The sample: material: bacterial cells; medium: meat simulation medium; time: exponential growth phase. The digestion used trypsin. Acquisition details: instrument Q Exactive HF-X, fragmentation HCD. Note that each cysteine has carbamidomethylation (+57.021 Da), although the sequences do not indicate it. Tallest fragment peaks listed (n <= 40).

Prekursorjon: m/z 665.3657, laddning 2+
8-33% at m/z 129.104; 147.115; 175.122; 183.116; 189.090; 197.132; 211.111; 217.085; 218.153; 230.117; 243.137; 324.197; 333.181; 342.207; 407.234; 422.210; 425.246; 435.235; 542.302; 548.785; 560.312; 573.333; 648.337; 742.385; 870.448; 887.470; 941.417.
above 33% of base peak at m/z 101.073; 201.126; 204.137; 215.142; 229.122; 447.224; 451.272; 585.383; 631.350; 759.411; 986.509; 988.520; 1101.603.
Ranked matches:
1. EVLTQQALNEGK [near certain]
Modifications: none
Theoretical neutral mass: 1328.6936 Da
Matched intensity: 69%
Stretches of unproven order: E1-V2
Identified fragments: 101.07 is imm. Q | 129.10 is y1-H2O | 147.12 is y1 | 197.13 is int. LT-H2O | 201.13 is a2 | 204.14 is y2 | 211.11 is b2-H2O | 215.14 is int. LT | 229.12 is b2 | 230.12 is int. TQ | 324.20 is b3-H2O | 333.18 is y3 | 342.21 is b3 | 425.25 is b4-H2O | 435.24 is y8-H2O^2 | 447.22 is y4 | 542.30 is y5-H2O | 560.31 is y5 | 631.35 is y6 | 742.39 is y7-NH3 | 759.41 is y7 | 870.45 is y8-NH3 | 887.47 is y8 | 988.52 is y9 | 1101.60 is y10